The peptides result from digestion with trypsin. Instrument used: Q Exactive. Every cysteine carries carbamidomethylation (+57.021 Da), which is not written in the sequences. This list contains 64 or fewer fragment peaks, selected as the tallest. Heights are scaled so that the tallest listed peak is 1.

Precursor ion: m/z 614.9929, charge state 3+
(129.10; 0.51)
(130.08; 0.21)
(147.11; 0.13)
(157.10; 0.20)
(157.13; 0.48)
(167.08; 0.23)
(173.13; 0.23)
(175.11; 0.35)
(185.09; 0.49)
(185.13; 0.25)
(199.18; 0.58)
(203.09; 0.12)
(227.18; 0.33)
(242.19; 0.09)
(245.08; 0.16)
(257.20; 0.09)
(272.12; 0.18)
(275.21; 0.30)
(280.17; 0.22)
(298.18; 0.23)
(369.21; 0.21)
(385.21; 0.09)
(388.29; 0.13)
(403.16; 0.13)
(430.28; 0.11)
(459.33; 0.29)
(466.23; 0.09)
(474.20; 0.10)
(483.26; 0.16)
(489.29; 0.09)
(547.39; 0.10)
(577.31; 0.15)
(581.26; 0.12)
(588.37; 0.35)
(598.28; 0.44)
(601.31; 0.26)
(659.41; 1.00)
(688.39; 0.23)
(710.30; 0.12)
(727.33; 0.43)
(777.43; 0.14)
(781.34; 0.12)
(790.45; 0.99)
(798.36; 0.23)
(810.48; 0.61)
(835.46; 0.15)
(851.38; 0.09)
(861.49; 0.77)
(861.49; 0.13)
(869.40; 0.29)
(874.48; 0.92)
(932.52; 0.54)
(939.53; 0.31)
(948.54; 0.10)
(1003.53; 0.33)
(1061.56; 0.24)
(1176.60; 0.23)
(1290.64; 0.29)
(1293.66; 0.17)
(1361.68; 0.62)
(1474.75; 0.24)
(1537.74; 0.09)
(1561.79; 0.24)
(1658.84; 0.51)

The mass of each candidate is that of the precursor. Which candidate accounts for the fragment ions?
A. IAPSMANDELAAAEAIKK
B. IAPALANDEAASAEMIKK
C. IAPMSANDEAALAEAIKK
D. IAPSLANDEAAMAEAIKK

The answer is IAPSLANDEAAMAEAIKK, option D.

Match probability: 0.99
Labelled peaks: 659.41 -> y6; 790.45 -> y7; 861.49 -> y8; 1361.68 -> y13; 932.52 -> y9; 1658.84 -> y16; 129.10 -> y1-H2O; 185.09 -> int(PS); 157.13 -> a2; 598.28 -> int(PSLAND); 588.37 -> y5; 275.21 -> y2; 459.33 -> y4; 1290.64 -> y12; 185.13 -> b2; 1474.75 -> y14; 1061.56 -> y10; 1561.79 -> y15; 298.18 -> int(PSL); 1176.60 -> y11; 167.08 -> int(PS-H2O); 280.17 -> int(PSL-H2O); 369.21 -> b4; 130.08 -> y1-NH3; 157.10 -> int(PS-CO); 272.12 -> int(EAA); 483.26 -> int(PSLAN); 147.11 -> y1; 388.29 -> y3; 403.16 -> int(EAAM); 385.21 -> int(AEAI); 257.20 -> y2-H2O; 242.19 -> int(IK)